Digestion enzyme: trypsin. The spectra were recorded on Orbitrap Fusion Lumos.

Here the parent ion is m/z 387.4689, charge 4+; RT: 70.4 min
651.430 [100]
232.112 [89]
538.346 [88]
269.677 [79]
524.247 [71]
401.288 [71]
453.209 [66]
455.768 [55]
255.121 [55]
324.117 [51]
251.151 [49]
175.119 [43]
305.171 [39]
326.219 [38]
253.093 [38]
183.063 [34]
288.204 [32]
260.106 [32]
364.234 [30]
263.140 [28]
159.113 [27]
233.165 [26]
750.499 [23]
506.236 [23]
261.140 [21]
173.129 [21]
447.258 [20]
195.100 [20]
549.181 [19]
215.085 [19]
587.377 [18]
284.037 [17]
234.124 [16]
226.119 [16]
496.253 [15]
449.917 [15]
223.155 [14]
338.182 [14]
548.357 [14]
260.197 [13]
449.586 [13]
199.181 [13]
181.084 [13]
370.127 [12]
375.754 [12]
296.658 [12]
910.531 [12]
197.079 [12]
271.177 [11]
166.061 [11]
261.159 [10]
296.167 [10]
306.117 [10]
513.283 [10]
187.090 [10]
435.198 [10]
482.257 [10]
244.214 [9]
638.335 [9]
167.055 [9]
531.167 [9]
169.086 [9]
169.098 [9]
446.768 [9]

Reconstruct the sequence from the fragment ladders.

Taking the precursor at m/z 387.4689 with its charge of 4+, we get a neutral mass of 1545.846 Da.

y ladder, starting at 19.018 for water plus a proton, read from the C-terminus:
y1 175.119: +156.101 = R
y2 288.204: +113.085 = L/I
y3 401.288: +113.084 = L/I
y4 538.346: +137.058 = H
y5 651.430: +113.084 = L/I
y6 750.499: +99.069 = V
y7 910.531: +160.032 = C(+57.02)
MH+ - last y ion: 636.32 = residues not identified by this step

b ions, from the N-terminus, starting at a proton (1.007):
b? 338.182: +337.175 = residues not identified by this step
b? 453.209: +115.027 = D
b? 524.247: +71.038 = A

Across the two ladders, b 524.247 to the complement of y 910.531: 113.08 = L/I

These steps get as far as {337.175}DALC[Carbamidomethyl]VLHLLR, leaving the gaps open. L is written for L/I.

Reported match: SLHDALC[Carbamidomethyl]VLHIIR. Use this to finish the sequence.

SLH accounts for the 337.175 gap (calc. 337.175).
Calculated mass 1545.845 Da; observed 1545.846 Da.

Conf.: high, 99%
Fragment annotation:
mz,ion
651.430,y5
232.112,int(C[Carbamidomethyl]V-28)
538.346,y4
269.677,y4^2
524.247,b5
401.288,y3
453.209,b4
455.768,y7^2
251.151,int(LH)
175.119,y1
326.219,y5^2
253.093,int(HD)
288.204,y2
260.106,int(C[Carbamidomethyl]V)
364.234,int(LHI)
750.499,y6
506.236,b5-18
173.129,a2
447.258,y7-17^2
496.253,b9-18^2
449.917,y11^3+i
223.155,int(LH-28)
338.182,b3
449.586,y11^3
375.754,y6^2
910.531,y7
271.177,y2-17
435.198,b4-18